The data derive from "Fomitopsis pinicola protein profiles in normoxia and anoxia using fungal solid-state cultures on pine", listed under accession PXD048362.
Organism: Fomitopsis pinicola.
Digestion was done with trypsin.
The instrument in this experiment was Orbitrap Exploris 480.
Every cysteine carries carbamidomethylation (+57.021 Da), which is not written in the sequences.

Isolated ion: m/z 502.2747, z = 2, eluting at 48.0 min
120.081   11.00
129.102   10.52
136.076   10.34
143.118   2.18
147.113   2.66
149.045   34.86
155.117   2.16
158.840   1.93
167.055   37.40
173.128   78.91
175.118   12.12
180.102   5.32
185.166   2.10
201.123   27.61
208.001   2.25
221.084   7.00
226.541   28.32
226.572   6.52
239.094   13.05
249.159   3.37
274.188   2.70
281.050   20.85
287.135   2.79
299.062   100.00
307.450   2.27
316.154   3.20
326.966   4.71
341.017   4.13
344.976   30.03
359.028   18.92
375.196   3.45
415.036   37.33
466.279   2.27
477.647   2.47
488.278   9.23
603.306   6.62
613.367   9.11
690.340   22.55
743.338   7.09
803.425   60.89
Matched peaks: 175.118 (y1 +R); 375.196 (y3 +AE); 488.278 (y4 +L); 603.306 (y5 +D); 690.340 (y6 +S); 803.425 (y7 +L); 201.123 (b2 +TV); 287.135 (y2-NH3); 173.128 (a2)
Best hit: TVLSDLAER
Conf.: secure, 99%
Alternatives: -
Elemental formula: C42H74N12O16; Explained intensity: 34%; Observed mass: 1002.535 Da; Stretches of unproven order: T1-V2, A7-E8